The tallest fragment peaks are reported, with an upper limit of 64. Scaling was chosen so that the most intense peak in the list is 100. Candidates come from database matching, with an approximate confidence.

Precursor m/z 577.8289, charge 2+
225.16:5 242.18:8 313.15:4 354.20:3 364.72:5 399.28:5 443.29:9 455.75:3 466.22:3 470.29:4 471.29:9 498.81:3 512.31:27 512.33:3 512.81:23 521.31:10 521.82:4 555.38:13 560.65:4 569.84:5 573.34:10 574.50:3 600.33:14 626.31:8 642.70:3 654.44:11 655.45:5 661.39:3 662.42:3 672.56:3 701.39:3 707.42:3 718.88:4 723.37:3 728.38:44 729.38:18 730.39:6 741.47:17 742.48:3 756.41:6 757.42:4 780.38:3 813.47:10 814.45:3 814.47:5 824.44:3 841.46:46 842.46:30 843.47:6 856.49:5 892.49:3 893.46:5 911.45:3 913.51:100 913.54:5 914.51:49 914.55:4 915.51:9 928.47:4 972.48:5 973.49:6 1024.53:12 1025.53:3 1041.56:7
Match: IQGDSVRPGIL
Confidence: 99%
Formula: C50H87N15O16 | Calculated mass: 1153.6455 Da | Precursor error: -2.0 ppm | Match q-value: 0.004 | Protein's organism: Homo sapiens | Measured neutral mass: 1153.643 Da | Order taken from the database: P8-L11
Peak assignments: 399.28: y4 | 555.38: y5 | 654.44: y6 | 741.47: y7 | 856.49: y8 | 913.51: y9 | 1041.56: y10 | 521.31: y10++ | 242.18: b2 | 600.33: b6 | 756.41: b7 | 723.37: y7-H2O | 1024.53: y10-NH3 | 225.16: b2-NH3 | 892.49: b9-H2O | 893.46: b9-NH3 | 728.38: a7 | 512.31: b10++ or y10-H2O++ | 655.45: y6 iso1 | 742.48: y7 iso1 | 1025.53: y10-NH3 iso1

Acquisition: The sample under study is from Homo sapiens. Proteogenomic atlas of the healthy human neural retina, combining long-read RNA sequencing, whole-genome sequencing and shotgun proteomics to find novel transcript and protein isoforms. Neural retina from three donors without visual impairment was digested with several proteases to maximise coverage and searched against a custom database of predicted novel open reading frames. Recorded for this sample: material: neural retina; clinical group: healthy (no visual impairment). Digestion of the proteins employed chymotrypsin. The mass spectrometer was timsTOF Pro 2. Fragment tolerance: 0.5 m/z.